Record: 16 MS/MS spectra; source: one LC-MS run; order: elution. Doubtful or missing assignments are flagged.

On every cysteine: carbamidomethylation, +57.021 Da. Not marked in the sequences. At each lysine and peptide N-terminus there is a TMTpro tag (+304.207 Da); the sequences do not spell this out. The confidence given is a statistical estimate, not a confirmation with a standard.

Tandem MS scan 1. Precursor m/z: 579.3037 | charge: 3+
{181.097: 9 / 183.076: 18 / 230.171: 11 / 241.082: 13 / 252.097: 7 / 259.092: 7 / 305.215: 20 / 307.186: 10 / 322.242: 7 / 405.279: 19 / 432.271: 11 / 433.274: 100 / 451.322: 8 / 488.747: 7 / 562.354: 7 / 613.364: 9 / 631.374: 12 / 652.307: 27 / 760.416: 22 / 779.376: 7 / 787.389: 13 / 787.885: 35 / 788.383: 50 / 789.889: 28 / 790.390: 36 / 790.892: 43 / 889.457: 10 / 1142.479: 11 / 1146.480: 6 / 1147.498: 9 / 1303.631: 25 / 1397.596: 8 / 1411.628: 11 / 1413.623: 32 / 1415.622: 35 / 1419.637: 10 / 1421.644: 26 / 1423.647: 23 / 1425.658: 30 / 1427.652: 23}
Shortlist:
1) QPTEEEASSK, carrying a sodium ion in place of a proton (+21.982 Da) at an undetermined site 0.90
Identified fragments:
- 451.322: y1+ +K
- 488.747: y6++
- 1303.631: y9+ +PTE
- 433.274: b1+ +Q
- 631.374: b3+ +PT
- 760.416: b4+ +E
- 889.457: b5+ +E
- 613.364: b3-H2O+
- 405.279: a1+
- 305.215: intact tag

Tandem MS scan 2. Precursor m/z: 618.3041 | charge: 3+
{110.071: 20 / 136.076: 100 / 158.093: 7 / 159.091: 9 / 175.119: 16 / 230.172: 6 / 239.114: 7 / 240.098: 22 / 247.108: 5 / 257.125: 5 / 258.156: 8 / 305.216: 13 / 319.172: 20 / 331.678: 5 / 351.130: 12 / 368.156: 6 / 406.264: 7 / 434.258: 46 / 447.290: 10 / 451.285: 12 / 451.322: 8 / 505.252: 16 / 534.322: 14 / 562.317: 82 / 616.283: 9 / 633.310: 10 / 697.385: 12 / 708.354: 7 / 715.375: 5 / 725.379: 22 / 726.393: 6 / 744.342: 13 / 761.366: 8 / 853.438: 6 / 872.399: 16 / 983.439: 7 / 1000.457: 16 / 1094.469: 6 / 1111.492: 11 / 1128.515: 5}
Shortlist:
1) EQYQQQ[Ammonia-loss]QQWGSR 0.45
2) EQYQQ[Ammonia-loss]QQQWGSR 0.25
3) EQYQQQQ[Ammonia-loss]QWGSR 0.05
Positional isomers that this scan does not fully resolve.
Identified fragments (first sequence):
- 175.119: y1+ +R
- 319.172: y3+ +GS
- 505.252: y4+ +W
- 633.310: y5+ +Q
- 761.366: y6+ +Q
- 872.399: y7+ +Q[Ammonia-loss]
- 1000.457: y8+ +Q
- 1128.515: y9+ +Q
- 434.258: b1+ +E
- 562.317: b2+ +Q
- 725.379: b3+ +Y
- 853.438: b4+ +Q
- 158.093: y1-NH3+
- 616.283: y5-NH3+
- 744.342: y6-NH3+
- 983.439: y8-NH3+
- 1111.492: y9-NH3+
- 708.354: b3-NH3+
- 406.264: a1+
- 534.322: a2+
- 697.385: a3+
- 240.098: internal QQ[Ammonia-loss]
- 257.125: internal QQ
- 368.156: internal QQQ[Ammonia-loss]
- 136.076: Imm-Y
- 159.091: Imm-W
- 305.216: intact tag

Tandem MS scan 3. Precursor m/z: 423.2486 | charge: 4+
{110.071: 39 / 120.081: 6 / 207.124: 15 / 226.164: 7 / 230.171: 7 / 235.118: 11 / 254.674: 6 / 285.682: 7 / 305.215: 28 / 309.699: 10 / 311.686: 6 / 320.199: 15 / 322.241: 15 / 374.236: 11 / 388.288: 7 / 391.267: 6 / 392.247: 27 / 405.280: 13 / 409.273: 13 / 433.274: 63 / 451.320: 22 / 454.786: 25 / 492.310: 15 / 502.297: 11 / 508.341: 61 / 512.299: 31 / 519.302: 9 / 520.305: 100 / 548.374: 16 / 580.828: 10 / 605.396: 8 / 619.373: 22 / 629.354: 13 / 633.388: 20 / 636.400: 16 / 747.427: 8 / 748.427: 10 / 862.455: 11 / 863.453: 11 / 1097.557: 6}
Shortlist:
1) QPHN[Deamidated]GFRPK 0.99
Identified fragments:
- 451.320: y1+ +K
- 226.164: y1++
- 548.374: y2+ +P
- 454.786: y5++ +GFR
- 512.299: y6++ +N[Deamidated]
- 580.828: y7++ +H
- 629.354: y8++ +P
- 433.274: b1+ +Q
- 405.280: a1+
- 110.071: Imm-H
- 120.081: Imm-F
- 305.215: intact tag

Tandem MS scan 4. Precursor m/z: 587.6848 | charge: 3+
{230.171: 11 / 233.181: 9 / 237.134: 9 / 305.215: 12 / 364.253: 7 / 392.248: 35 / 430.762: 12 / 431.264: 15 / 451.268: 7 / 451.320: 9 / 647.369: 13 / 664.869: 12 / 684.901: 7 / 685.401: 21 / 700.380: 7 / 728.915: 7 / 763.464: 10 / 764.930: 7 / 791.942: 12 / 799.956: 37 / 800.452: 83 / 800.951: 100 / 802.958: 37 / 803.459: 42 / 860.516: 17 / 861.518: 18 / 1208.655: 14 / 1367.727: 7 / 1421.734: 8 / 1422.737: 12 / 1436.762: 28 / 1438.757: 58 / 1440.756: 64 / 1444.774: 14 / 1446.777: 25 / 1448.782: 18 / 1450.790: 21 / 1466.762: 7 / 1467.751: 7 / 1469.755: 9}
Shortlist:
1) SPGTPRPPGASK isolated at M+1 0.80
Identified fragments:
- 451.320: y1+ +K
- 763.464: y5+
- 860.516: y6+ +P
- 430.762: y6++
- 684.901: y11++
- 392.248: b1+ +S
- 647.369: b4+ +PGT
- 364.253: a1+
- 305.215: intact tag
- 431.264: y6++ M+1
- 685.401: y11++ M+1
- 861.518: y6+ M+1

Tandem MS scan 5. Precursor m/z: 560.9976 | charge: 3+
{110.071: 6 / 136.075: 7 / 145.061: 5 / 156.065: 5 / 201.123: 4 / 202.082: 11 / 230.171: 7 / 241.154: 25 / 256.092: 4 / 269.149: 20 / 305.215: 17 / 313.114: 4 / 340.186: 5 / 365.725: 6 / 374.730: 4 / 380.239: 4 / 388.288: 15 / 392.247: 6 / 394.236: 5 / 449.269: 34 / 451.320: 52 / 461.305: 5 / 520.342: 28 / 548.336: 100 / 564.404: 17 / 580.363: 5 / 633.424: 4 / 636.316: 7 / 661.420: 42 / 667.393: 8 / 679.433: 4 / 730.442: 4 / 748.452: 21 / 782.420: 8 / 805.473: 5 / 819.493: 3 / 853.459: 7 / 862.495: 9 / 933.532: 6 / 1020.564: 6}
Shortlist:
1) SGVISGGAS[Dehydrated]DLK 0.90
Identified fragments:
- 451.320: y1+ +K
- 564.404: y2+ +L
- 679.433: y3+ +D
- 374.730: y4++ +S[Dehydrated]
- 819.493: y5+ +A
- 1020.564: y8+ +SGG
- 392.247: b1+ +S
- 449.269: b2+ +G
- 548.336: b3+ +V
- 661.420: b4+ +I
- 748.452: b5+ +S
- 805.473: b6+ +G
- 862.495: b7+ +G
- 933.532: b8+ +A
- 365.725: y4-H2O++
- 730.442: b5-H2O+
- 520.342: a3+
- 633.424: a4+
- 145.061: internal SG
- 201.123: internal IS
- 202.082: internal SGG
- 256.092: internal AS[Dehydrated]D
- 313.114: internal GAS[Dehydrated]D
- 305.215: intact tag

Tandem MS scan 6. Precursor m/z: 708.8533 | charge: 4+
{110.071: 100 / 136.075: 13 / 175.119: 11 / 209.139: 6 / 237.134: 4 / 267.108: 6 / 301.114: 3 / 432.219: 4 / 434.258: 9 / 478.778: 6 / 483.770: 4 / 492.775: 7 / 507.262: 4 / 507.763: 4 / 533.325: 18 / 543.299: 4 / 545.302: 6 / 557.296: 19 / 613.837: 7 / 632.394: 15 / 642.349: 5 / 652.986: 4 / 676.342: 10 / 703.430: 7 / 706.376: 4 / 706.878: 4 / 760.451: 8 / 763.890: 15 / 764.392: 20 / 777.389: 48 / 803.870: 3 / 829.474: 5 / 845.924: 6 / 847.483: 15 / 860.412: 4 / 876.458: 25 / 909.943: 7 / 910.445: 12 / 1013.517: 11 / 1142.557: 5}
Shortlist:
1) EVVAGSHELGQDYEHVTMLQER isolated at M+1 0.85
Identified fragments:
- 175.119: y1+ +R
- 432.219: y3+ +QE
- 545.302: y4+ +L
- 676.342: y5+ +M
- 777.389: y6+ +T
- 876.458: y7+ +V
- 1013.517: y8+ +H
- 507.262: y8++
- 1142.557: y9+ +E
- 434.258: b1+ +E
- 533.325: b2+ +V
- 632.394: b3+ +V
- 703.430: b4+ +A
- 760.451: b5+ +G
- 847.483: b6+ +S
- 492.775: b7++ +H
- 557.296: b8++ +E
- 613.837: b9++ +L
- 642.349: b10++ +G
- 706.376: b11++ +Q
- 763.890: b12++ +D
- 909.943: b14++ +YE
- 829.474: b6-H2O+
- 483.770: b7-H2O++
- 209.139: internal HV-CO
- 237.134: internal HV
- 267.108: internal HE
- 301.114: internal GQD
- 110.071: Imm-H
- 136.075: Imm-Y
- 507.763: y8++ M+1
- 706.878: b11++ M+1
- 764.392: b12++ M+1
- 910.445: b14++ M+1

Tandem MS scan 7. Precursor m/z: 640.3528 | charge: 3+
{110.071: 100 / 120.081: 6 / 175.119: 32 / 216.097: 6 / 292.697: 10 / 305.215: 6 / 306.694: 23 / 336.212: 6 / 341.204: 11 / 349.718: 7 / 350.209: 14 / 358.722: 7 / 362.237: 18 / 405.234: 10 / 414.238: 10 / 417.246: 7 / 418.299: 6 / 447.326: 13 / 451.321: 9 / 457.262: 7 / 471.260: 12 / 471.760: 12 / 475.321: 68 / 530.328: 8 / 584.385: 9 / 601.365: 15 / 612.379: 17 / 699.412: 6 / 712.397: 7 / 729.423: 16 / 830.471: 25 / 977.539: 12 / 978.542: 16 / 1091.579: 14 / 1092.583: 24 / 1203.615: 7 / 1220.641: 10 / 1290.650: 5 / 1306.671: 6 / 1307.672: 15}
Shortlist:
1) GLHSQNFTQALLER isolated at M+1 0.90
Identified fragments:
- 175.119: y1+ +R
- 417.246: y3+ +LE
- 530.328: y4+ +L
- 601.365: y5+ +A
- 729.423: y6+ +Q
- 830.471: y7+ +T
- 977.539: y8+ +F
- 1091.579: y9+ +N
- 1306.671: y11+ +SQ
- 362.237: b1+ +G
- 475.321: b2+ +L
- 612.379: b3+ +H
- 306.694: b3++
- 699.412: b4+ +S
- 350.209: b4++
- 414.238: b5++ +Q
- 471.260: b6++ +N
- 712.397: y6-NH3+
- 341.204: b4-H2O++
- 405.234: b5-H2O++
- 447.326: a2+
- 584.385: a3+
- 216.097: internal SQ
- 110.071: Imm-H
- 120.081: Imm-F
- 305.215: intact tag
- 471.760: b6++ M+1
- 978.542: y8+ M+1
- 1092.583: y9+ M+1
- 1307.672: y11+ M+1

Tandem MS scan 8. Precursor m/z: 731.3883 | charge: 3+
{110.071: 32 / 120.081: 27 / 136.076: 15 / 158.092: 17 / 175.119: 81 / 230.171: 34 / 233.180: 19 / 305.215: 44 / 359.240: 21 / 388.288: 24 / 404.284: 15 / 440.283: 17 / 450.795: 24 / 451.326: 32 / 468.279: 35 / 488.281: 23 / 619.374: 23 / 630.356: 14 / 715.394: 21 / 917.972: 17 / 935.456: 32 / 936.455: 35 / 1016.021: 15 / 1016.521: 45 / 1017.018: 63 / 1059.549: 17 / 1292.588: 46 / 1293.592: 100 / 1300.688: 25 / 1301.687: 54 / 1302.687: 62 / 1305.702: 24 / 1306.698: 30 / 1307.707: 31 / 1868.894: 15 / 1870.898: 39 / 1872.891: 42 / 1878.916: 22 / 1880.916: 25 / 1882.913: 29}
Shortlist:
1) YKPMEGNFEEIAR 0.90
Identified fragments:
- 175.119: y1+ +R
- 359.240: y3+ +IA
- 488.281: y4+ +E
- 935.456: y8+
- 1292.588: y11+ +PME
- 468.279: b1+ +Y
- 450.795: b2++ +K
- 158.092: y1-NH3+
- 440.283: a1+
- 120.081: Imm-F
- 136.076: Imm-Y
- 305.215: intact tag
- 936.455: y8+ M+1

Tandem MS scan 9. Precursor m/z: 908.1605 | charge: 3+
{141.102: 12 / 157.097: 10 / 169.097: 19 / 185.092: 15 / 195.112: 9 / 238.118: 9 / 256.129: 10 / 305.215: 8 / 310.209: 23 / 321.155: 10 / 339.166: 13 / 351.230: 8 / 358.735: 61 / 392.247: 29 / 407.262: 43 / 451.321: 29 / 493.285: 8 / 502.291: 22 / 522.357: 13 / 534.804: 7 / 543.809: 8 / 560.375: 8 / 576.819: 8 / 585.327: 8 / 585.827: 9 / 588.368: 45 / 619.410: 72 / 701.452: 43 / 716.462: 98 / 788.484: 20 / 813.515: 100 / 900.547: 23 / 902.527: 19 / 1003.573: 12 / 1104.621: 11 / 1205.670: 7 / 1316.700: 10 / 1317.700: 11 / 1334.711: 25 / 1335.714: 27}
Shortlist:
1) SPVLSNTTTEPASTMSPPPAK isolated at M+1 0.99
Identified fragments:
- 451.321: y1+ +K
- 522.357: y2+ +A
- 619.410: y3+ +P
- 310.209: y3++
- 716.462: y4+ +P
- 358.735: y4++
- 813.515: y5+ +P
- 407.262: y5++
- 900.547: y6+ +S
- 392.247: b1+ +S
- 588.368: b3+ +PV
- 701.452: b4+ +L
- 788.484: b5+ +S
- 902.527: b6+ +N
- 1003.573: b7+ +T
- 1104.621: b8+ +T
- 1205.670: b9+ +T
- 1334.711: b10+ +E
- 1316.700: b10-H2O+
- 560.375: a3+
- 141.102: internal PA-CO
- 157.097: internal SP-CO
- 169.097: internal PA
- 185.092: internal SP
- 195.112: internal PP
- 238.118: internal PAS-H2O
- 256.129: internal PAS
- 305.215: intact tag
- 1317.700: b10-H2O+ M+1
- 1335.714: b10+ M+1

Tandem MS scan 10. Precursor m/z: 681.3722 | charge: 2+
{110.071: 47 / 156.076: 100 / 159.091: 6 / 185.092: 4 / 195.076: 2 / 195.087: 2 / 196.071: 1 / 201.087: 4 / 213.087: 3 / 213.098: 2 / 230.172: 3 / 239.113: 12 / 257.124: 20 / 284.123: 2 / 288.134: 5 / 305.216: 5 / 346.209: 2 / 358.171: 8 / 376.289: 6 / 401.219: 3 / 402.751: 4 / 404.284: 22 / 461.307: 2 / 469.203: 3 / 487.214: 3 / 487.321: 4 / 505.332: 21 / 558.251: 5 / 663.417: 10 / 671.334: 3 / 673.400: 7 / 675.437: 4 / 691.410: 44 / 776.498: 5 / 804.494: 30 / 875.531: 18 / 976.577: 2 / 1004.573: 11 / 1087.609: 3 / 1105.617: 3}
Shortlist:
1) VTWLAETTH 0.99
Identified fragments:
- 156.076: y1+ +H
- 257.124: y2+ +T
- 358.171: y3+ +T
- 487.214: y4+ +E
- 558.251: y5+ +A
- 671.334: y6+ +L
- 404.284: b1+ +V
- 505.332: b2+ +T
- 691.410: b3+ +W
- 804.494: b4+ +L
- 875.531: b5+ +A
- 1004.573: b6+ +E
- 1105.617: b7+ +T
- 239.113: y2-H2O+
- 469.203: y4-H2O+
- 487.321: b2-H2O+
- 673.400: b3-H2O+
- 1087.609: b7-H2O+
- 376.289: a1+
- 663.417: a3+
- 776.498: a4+
- 976.577: a6+
- 201.087: internal AE
- 288.134: internal TW
- 401.219: internal TWL
- 110.071: Imm-H
- 159.091: Imm-W
- 305.216: intact tag

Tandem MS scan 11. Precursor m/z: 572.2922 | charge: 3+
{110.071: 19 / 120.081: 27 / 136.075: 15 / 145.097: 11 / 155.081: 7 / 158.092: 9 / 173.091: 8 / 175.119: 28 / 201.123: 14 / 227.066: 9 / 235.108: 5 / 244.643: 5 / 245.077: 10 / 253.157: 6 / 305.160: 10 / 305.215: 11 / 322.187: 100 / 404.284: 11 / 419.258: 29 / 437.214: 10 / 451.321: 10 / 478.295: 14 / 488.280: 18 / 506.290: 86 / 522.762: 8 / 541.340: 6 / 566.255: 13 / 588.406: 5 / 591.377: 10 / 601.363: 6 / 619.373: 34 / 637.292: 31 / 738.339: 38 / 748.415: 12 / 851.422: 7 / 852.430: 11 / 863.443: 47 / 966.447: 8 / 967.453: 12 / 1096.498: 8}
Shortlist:
1) NSLEDLTAEDFR isolated at M+1 0.99
Identified fragments:
- 175.119: y1+ +R
- 322.187: y2+ +F
- 437.214: y3+ +D
- 566.255: y4+ +E
- 637.292: y5+ +A
- 738.339: y6+ +T
- 851.422: y7+ +L
- 966.447: y8+ +D
- 419.258: b1+ +N
- 506.290: b2+ +S
- 619.373: b3+ +L
- 748.415: b4+ +E
- 863.443: b5+ +D
- 158.092: y1-NH3+
- 305.160: y2-NH3+
- 488.280: b2-H2O+
- 601.363: b3-H2O+
- 478.295: a2+
- 591.377: a3+
- 145.097: internal TA-CO
- 155.081: internal TA-H2O
- 173.091: internal TA
- 201.123: internal SL
- 227.066: internal ED-H2O
- 245.077: internal ED
- 120.081: Imm-F
- 305.215: intact tag
- 852.430: y7+ M+1
- 967.453: y8+ M+1

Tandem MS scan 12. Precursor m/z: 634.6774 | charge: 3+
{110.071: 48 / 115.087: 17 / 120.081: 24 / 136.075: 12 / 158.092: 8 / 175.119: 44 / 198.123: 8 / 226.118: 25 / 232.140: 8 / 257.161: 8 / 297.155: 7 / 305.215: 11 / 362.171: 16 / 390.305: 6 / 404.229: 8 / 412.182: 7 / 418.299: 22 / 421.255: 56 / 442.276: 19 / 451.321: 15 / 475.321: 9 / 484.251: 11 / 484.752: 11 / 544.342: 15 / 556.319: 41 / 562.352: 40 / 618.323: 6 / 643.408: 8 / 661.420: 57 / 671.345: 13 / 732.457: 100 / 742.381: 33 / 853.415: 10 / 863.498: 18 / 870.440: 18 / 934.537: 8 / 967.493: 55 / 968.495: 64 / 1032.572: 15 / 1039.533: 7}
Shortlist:
1) IGSVAMAPQADNPLGR isolated at M+1 0.99
Identified fragments:
- 175.119: y1+ +R
- 232.140: y2+ +G
- 442.276: y4+ +PL
- 556.319: y5+ +N
- 671.345: y6+ +D
- 742.381: y7+ +A
- 870.440: y8+ +Q
- 967.493: y9+ +P
- 484.251: y9++
- 418.299: b1+ +I
- 475.321: b2+ +G
- 562.352: b3+ +S
- 661.420: b4+ +V
- 732.457: b5+ +A
- 863.498: b6+ +M
- 934.537: b7+ +A
- 158.092: y1-NH3+
- 853.415: y8-NH3+
- 544.342: b3-H2O+
- 643.408: b4-H2O+
- 390.305: a1+
- 198.123: internal PQ-CO
- 226.118: internal PQ
- 297.155: internal APQ
- 412.182: internal PQAD
- 305.215: intact tag
- 484.752: y9++ M+1
- 968.495: y9+ M+1

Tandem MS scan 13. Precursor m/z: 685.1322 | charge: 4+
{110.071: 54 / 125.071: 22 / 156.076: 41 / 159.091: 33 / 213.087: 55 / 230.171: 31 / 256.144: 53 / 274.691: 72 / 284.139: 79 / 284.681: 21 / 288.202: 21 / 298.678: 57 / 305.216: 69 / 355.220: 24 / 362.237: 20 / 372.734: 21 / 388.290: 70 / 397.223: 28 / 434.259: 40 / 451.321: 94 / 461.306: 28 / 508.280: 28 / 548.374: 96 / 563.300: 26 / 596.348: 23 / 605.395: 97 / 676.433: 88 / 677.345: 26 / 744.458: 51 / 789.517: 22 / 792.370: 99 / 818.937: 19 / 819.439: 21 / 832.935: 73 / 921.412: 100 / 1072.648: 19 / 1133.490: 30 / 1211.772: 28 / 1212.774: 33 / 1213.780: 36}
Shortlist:
1) EENDEPDVKPWLAGPK isolated at M+1 0.99
Identified fragments:
- 451.321: y1+ +K
- 548.374: y2+ +P
- 274.691: y2++
- 605.395: y3+ +G
- 676.433: y4+ +A
- 789.517: y5+ +L
- 1072.648: y7+ +PW
- 434.259: b1+ +E
- 563.300: b2+ +E
- 677.345: b3+ +N
- 792.370: b4+ +D
- 921.412: b5+ +E
- 1133.490: b7+ +PD
- 832.935: b9++ +VK
- 213.087: internal PD
- 256.144: internal PW-CO
- 284.139: internal PW
- 397.223: internal PWL
- 744.458: internal PDVK
- 159.091: Imm-W
- 305.216: intact tag

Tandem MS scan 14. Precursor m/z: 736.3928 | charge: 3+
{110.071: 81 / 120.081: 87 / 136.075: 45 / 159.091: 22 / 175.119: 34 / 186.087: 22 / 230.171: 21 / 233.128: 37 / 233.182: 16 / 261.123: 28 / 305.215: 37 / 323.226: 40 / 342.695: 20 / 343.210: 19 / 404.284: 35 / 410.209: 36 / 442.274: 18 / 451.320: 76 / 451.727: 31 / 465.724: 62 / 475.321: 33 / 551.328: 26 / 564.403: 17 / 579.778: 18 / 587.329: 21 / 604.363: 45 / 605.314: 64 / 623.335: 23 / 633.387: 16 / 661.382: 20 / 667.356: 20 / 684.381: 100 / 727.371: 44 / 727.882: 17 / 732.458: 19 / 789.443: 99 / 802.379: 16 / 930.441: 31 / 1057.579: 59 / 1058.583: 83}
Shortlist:
1) VAEGQVTCPYLPPFPAR isolated at M+1 0.99
Identified fragments:
- 175.119: y1+ +R
- 343.210: y3+ +PA
- 587.329: y5+ +PF
- 684.381: y6+ +P
- 342.695: y6++
- 1057.579: y9+ +PYL
- 404.284: b1+ +V
- 475.321: b2+ +A
- 604.363: b3+ +E
- 661.382: b4+ +G
- 789.443: b5+ +Q
- 667.356: y6-NH3+
- 633.387: a4+
- 186.087: internal GQ
- 233.128: internal PY-CO
- 261.123: internal PY
- 120.081: Imm-F
- 136.075: Imm-Y
- 305.215: intact tag
- 1058.583: y9+ M+1

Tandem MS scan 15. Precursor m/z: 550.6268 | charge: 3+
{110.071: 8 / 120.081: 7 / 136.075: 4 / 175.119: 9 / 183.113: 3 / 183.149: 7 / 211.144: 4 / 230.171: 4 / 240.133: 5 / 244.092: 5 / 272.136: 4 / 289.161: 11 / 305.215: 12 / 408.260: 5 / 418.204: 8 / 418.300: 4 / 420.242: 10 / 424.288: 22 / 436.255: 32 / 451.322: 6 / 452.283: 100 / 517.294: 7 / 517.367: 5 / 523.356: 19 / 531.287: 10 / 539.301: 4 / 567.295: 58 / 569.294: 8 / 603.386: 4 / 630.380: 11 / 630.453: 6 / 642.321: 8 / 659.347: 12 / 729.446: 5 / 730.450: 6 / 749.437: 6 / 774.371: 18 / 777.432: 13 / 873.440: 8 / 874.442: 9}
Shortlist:
1) MMPLVDQLENR 0.99
Identified fragments:
- 175.119: y1+ +R
- 289.161: y2+ +N
- 418.204: y3+ +E
- 531.287: y4+ +L
- 659.347: y5+ +Q
- 774.371: y6+ +D
- 873.440: y7+ +V
- 436.255: b1+ +M
- 567.295: b2+ +M
- 777.432: b4+ +PL
- 272.136: y2-NH3+
- 642.321: y5-NH3+
- 408.260: a1+
- 539.301: a2+
- 749.437: a4+
- 183.149: internal PL-CO
- 211.144: internal PL
- 244.092: internal DQ
- 305.215: intact tag
- 874.442: y7+ M+1

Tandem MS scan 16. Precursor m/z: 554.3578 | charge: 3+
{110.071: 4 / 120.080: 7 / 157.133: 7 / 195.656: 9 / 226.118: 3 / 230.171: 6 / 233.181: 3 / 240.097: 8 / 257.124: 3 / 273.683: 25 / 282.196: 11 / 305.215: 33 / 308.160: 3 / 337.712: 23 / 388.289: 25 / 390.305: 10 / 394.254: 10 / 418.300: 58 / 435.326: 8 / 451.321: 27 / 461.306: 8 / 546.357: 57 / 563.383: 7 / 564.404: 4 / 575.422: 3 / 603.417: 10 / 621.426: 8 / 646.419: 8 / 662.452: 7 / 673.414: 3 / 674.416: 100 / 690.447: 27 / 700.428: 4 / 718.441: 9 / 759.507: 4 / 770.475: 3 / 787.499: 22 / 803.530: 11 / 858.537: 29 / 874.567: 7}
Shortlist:
1) IQQLAIS[Dehydrated]GLK 0.90
Identified fragments:
- 451.321: y1+ +K
- 564.404: y2+ +L
- 621.426: y3+ +G
- 690.447: y4+ +S[Dehydrated]
- 803.530: y5+ +I
- 874.567: y6+ +A
- 418.300: b1+ +I
- 546.357: b2+ +Q
- 674.416: b3+ +Q
- 787.499: b4+ +L
- 858.537: b5+ +A
- 603.417: y3-H2O+
- 673.414: y4-NH3+
- 770.475: b4-NH3+
- 390.305: a1+
- 646.419: a3+
- 759.507: a4+
- 257.124: internal QQ
- 305.215: intact tag

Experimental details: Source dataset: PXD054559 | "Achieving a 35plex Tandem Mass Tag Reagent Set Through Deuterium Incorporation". Source species: Homo sapiens. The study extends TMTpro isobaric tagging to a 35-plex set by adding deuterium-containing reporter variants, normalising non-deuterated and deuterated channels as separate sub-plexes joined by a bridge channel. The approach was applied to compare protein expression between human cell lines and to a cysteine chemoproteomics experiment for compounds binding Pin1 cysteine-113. Sample details: material: cells. The digesting enzyme was trypsin. Which fragmentation method? HCD.